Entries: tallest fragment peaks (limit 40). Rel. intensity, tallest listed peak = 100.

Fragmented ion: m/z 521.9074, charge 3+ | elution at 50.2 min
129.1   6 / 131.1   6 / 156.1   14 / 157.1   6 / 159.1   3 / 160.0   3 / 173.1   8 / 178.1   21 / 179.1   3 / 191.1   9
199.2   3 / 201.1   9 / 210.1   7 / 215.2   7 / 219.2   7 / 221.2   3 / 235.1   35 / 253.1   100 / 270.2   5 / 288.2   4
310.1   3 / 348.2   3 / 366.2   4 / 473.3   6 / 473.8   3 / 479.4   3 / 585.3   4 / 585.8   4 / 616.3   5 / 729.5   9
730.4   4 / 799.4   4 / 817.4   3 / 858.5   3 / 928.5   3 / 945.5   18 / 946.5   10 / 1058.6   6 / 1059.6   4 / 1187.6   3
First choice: GTFAELSELHC(cam)D(cam)K (tentative, 50%); alternatively GTFAELSELH(cam)C(cam)DK (doubtful, 25%)
Assignments for the first candidate:
y(7): 945.5
y(7) isotope: 946.5
y(5): 729.5
a(2): 131.1
y(8): 1058.6
y(1)-H2O: 129.1
y(7)++: 473.3
y(4): 616.3
y(9)-H2O++: 585.3
y(8) isotope: 1059.6
b(3)-H2O: 288.2
y(5) isotope: 730.4
y(6): 858.5
y(9): 1187.6
b(8)-H2O: 817.4
y(3): 479.4
b(2): 159.1
y(7)-NH3: 928.5

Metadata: Cleavage enzyme: trypsin. Dissociation method: HCD. Fragments were measured at unit resolution, so match them within 0.5 m/z.